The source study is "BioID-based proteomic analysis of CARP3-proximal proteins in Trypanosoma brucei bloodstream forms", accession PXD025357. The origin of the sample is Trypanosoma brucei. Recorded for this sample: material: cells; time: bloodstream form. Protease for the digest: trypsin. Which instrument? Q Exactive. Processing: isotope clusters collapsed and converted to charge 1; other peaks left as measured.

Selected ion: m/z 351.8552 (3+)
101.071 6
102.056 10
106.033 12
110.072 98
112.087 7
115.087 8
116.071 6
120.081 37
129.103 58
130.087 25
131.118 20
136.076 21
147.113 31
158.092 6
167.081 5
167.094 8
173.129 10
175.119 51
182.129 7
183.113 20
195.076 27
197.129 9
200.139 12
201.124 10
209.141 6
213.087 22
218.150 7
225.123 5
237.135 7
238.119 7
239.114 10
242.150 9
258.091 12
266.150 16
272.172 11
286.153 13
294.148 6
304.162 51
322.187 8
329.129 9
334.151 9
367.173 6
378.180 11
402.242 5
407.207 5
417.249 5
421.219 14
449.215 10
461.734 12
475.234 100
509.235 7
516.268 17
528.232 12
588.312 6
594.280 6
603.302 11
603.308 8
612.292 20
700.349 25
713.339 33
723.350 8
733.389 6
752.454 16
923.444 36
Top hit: LQVTHPC(+57.02)AK (prob. 99%)
Modifications: carbamidomethylation on C7 | Chemical formula: C45H76N14O13S | Calculated monoisotopic mass: 1052.5437 Da | Precursor mass error: +0.1 ppm | Matched intensity: 45% | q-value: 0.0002 | Protein's organism: Trypanosoma brucei | Precursor neutral mass: 1052.544 Da
Assignments:
- y1, 147.113
- y2, 218.150
- y3, 378.180
- y4, 475.234
- y4++, 238.119
- y5, 612.292
- y6, 713.339
- b2, 242.150
- y1-H2O, 129.103
- y1-NH3, 130.087
- y2-H2O, 200.139
- y2-NH3, 201.124
- y8-NH3, 923.444
- y8-H2O++, 461.734
- b2-NH3, 225.123
- int. PC(+57.02)A, 329.129
- imm(Q), 101.071
- imm(H), 110.072